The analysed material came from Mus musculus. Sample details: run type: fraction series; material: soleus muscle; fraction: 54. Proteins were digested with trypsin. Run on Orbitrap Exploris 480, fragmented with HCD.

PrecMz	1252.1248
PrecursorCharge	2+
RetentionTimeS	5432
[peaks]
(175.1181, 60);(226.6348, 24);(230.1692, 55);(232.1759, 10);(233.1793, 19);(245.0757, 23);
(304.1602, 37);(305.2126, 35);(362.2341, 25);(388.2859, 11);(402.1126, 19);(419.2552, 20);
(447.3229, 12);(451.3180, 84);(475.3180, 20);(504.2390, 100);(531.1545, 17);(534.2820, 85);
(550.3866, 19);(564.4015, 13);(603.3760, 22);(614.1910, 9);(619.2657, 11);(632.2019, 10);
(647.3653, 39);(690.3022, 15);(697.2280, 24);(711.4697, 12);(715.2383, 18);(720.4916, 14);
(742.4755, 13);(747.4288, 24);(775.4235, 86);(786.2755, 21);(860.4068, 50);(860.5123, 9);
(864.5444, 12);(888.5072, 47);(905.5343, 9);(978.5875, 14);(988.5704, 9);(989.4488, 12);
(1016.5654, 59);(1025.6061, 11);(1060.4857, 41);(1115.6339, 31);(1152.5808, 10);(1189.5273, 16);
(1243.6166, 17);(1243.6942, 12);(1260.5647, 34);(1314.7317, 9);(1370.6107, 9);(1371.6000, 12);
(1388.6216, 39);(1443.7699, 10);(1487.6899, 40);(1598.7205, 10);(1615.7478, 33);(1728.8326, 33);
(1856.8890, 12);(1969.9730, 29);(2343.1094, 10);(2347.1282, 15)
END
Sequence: [+304.2071]-NDLQLQVQAEAEGLADAEER (secure)
PTMs: a TMTpro tag on the N-terminus
Bond coverage: 17 of 19
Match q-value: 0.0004
Source protein: Myosin-2 (Myh2, G3UW82)
Protein's organism: Mus musculus
Measured neutral mass: 2502.235 Da
Stretches of unproven order: G13-L14, A17-E18
Peak assignments:
m/z 504.2390: y4
m/z 775.4235: b4
m/z 534.2820: b2
m/z 175.1181: y1
m/z 1016.5654: b6
m/z 860.4068: y8
m/z 888.5072: b5
m/z 1060.4857: y10
m/z 1487.6899: y14
m/z 647.3653: b3
m/z 1388.6216: y13
m/z 304.1602: y2
m/z 305.2126: whole tag
m/z 1260.5647: y12
m/z 1615.7478: y15
m/z 1728.8326: y16
m/z 1115.6339: b7
m/z 1969.9730: y18
m/z 747.4288: a4
m/z 419.2552: b1
m/z 1243.6166: precursor-NH3(2+)
m/z 1189.5273: y11
m/z 690.3022: y6
m/z 1371.6000: y13-NH3
m/z 989.4488: y9
m/z 1243.6942: b8
m/z 1856.8890: y17
m/z 619.2657: y5
m/z 1598.7205: y15-NH3
m/z 1443.7699: b10
m/z 1370.6107: y13-H2O
m/z 1314.7317: b9
m/z 860.5123: a5
m/z 988.5704: a6